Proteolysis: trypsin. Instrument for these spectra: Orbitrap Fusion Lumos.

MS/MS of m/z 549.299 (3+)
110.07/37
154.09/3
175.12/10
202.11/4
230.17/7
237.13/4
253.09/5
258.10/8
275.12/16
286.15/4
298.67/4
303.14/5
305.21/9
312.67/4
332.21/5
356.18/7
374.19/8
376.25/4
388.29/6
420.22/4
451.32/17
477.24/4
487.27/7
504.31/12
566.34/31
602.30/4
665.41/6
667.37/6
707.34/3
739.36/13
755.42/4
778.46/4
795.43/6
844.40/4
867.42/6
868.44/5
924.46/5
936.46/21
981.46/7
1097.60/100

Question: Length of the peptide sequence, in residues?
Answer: It contains 11 residues.

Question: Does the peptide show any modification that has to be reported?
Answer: Yes, the peptide bears a TMTpro tag on K11.

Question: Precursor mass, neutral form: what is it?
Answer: It is 1644.875 Da, since (m/z − 1.00728) × 3 gives that value.

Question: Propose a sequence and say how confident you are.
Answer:
- HHVLHDQNVDK[TMTpro]	99%

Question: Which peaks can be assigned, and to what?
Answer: {"y1 +K[TMTpro]": 451.32, "y2 +D": 566.34, "y3 +V": 665.41, "b2 +HH": 275.12, "b3 +V": 374.19, "b4 +L": 487.27, "b5 2+ +H": 312.67, "b6 +D": 739.36, "b7 +Q": 867.42, "b8 +N": 981.46, "b3-H2O": 356.18, "immonium H": 110.07, "intact tag": 305.21}